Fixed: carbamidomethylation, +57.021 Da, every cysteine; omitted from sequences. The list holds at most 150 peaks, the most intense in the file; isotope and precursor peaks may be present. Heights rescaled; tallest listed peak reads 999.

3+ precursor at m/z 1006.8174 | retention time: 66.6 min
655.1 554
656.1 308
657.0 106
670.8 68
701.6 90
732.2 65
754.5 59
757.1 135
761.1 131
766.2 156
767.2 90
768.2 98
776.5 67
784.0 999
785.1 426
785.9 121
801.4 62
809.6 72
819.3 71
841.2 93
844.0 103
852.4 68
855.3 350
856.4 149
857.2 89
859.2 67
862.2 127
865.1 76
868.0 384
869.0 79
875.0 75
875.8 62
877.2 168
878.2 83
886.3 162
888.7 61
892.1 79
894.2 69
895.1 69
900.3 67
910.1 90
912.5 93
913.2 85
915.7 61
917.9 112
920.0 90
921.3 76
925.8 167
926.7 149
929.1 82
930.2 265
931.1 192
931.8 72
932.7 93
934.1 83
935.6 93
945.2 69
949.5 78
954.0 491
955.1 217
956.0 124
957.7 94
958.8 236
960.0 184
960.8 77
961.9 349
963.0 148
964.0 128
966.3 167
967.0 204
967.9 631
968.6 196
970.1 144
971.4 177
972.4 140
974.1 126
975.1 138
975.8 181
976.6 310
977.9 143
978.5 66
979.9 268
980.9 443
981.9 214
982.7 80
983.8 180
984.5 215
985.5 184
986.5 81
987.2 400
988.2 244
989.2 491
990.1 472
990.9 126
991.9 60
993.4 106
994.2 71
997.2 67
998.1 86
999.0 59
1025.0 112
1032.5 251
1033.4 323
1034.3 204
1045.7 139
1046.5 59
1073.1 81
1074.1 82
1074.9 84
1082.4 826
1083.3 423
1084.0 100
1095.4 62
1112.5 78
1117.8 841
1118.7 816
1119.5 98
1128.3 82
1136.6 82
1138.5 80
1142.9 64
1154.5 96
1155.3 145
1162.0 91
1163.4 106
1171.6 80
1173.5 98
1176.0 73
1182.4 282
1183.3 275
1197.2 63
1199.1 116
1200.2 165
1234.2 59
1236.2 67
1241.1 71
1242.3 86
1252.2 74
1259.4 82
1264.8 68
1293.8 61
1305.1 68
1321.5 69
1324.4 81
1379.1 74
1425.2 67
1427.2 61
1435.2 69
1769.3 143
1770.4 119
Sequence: AVVDDDEWGPDPEAGGAAVAAAVAEPAPTAAK (90%)
Molecular formula: C131H200N34O48
Intensity explained: 31%
Backbone bonds with an ion: 9 of 31
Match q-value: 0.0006
Measured neutral mass: 3017.430 Da
Fragment ions:
  784.0 y8
  1117.8 b24²⁺
  1082.4 b23²⁺
  967.9 y22²⁺
  655.1 y7
  785.1 y8 iso1
  987.2 b9
  868.0 b18-H2O²⁺
  855.3 y9
  961.9 b20²⁺
  1033.4 b22²⁺
  656.1 y7 iso1
  1182.4 b25²⁺
  930.2 b8
  988.2 b9 iso1
  931.1 b8 iso1
  856.4 y9 iso1
  841.2 b17²⁺

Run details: Cleaved with trypsin. Fragmentation | CID. Low-resolution MS/MS; allow 0.5 m/z on fragment masses.